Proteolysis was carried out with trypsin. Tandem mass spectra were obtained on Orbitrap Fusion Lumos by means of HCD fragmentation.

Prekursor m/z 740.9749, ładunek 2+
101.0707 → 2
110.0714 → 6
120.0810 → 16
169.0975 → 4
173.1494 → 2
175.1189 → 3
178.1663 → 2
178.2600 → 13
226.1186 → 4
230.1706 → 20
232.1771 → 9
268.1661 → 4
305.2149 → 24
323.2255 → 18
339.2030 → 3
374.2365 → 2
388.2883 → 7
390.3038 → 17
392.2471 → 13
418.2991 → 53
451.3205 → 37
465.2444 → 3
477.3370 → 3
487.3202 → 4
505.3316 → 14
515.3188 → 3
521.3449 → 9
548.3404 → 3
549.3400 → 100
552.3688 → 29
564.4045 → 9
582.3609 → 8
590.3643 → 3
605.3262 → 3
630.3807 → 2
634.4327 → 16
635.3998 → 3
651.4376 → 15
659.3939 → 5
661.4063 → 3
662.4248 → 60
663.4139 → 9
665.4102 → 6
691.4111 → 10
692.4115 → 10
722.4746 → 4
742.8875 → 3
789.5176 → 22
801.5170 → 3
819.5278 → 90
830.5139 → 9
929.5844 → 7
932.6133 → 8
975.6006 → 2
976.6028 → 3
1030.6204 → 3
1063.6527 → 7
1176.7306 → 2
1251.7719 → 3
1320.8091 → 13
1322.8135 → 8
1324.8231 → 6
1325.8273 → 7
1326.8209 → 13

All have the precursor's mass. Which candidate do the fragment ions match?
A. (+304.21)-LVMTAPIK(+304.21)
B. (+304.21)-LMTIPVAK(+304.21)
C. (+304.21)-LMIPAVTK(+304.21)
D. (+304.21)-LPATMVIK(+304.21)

C
b and y ions that find a matching peak: 5 for A, 6 for B, 12 for C and 5 for D.

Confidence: high, 99%
Fragment matches: 169.0975 is internal PA; 268.1661 is internal PAV; 305.2149 is cleaved tag; 390.3038 is a1; 418.2991 is b1; 451.3205 is y1; 521.3449 is a2; 549.3400 is b2; 552.3688 is y2; 634.4327 is a3; 651.4376 is y3; 662.4248 is b3; 722.4746 is y4; 801.5170 is y5-H2O; 819.5278 is y5; 830.5139 is b5; 929.5844 is b6; 932.6133 is y6; 1063.6527 is y7